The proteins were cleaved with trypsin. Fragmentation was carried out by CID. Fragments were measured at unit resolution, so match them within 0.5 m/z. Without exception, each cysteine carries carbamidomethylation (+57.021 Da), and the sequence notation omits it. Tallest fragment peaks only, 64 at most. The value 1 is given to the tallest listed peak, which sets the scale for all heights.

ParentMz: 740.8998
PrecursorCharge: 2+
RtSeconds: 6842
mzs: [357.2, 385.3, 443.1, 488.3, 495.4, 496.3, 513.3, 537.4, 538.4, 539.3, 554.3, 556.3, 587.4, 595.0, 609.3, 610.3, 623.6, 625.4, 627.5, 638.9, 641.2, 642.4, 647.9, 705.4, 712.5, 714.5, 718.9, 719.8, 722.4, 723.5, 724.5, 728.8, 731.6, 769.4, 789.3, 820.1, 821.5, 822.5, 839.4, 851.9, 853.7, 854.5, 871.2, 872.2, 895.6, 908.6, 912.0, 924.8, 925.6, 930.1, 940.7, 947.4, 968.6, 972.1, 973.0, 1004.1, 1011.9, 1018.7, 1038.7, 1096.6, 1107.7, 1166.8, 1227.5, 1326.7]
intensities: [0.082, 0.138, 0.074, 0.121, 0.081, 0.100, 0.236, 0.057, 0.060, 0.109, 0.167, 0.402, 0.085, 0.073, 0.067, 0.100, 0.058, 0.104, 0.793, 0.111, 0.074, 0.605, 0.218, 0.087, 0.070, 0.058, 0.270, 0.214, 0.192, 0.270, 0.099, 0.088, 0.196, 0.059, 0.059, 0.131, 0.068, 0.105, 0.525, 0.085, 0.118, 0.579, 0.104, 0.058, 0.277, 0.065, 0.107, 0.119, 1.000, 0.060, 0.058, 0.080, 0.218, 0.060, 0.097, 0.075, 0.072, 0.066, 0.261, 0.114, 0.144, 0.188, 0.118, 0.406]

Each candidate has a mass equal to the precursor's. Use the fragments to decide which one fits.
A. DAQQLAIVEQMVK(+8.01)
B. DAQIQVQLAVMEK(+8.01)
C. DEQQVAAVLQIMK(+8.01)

Option A. Matched b and y ions by option: 16 for A, 5 for B and 1 for C.

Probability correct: 99%
Assigned peaks: 385.3 -> y3, 443.1 -> b4, 495.4 -> y4-H2O, 496.3 -> y4-NH3, 513.3 -> y4, 538.4 -> b5-H2O, 539.3 -> b5-NH3, 556.3 -> b5, 609.3 -> b6-H2O, 610.3 -> b6-NH3, 625.4 -> y5-NH3, 627.5 -> b6, 642.4 -> y5, 647.9 -> y11^2, 712.5 -> a7, 722.4 -> b7-H2O, 723.5 -> b7-NH3 or y6-H2O, 821.5 -> b8-H2O, 822.5 -> b8-NH3, 839.4 -> b8, 854.5 -> y7, 908.6 -> y8-NH3, 925.6 -> y8, 968.6 -> b9, 1038.7 -> y9, 1096.6 -> b10, 1227.5 -> b11, 1326.7 -> b12